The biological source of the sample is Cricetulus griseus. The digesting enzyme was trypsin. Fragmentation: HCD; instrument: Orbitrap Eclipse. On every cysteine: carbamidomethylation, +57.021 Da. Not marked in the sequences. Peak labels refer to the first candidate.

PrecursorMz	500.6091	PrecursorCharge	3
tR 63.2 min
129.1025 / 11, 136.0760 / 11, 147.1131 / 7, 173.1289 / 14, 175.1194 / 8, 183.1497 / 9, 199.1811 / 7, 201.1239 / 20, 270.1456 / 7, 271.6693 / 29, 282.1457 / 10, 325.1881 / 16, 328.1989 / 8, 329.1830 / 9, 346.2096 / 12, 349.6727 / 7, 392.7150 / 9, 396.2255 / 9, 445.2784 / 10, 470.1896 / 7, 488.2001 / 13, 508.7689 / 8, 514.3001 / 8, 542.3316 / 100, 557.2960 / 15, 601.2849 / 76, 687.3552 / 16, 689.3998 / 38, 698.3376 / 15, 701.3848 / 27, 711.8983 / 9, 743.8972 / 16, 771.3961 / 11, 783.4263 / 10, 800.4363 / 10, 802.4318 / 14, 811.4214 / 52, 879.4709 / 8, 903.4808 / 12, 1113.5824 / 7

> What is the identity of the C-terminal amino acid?
Lysine, written K.

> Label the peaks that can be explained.
129.1025: y1-H2O
147.1131: y1
201.1239: y2-NH3
271.6693: y5++
325.1881: int PVQ
328.1989: y3-H2O
329.1830: y3-NH3
346.2096: y3
349.6727: b6++
396.2255: int PVQA
445.2784: y4
470.1896: b4-H2O
488.2001: b4
542.3316: y5
601.2849: b5
689.3998: y6
698.3376: b6
783.4263: a7
811.4214: b7

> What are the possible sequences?
KDEDIPLFPVQAK
Est. probability: 99%
Alternative assignments: -

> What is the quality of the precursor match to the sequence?
m/z calculated: 500.6083. Resulting error: +1.5 ppm.

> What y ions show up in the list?
y1, y3, y4, y5 and y6.

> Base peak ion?
The annotation at m/z 542.3316 is y5, which stands for the last 5 residues (PVQAK), charge 1+.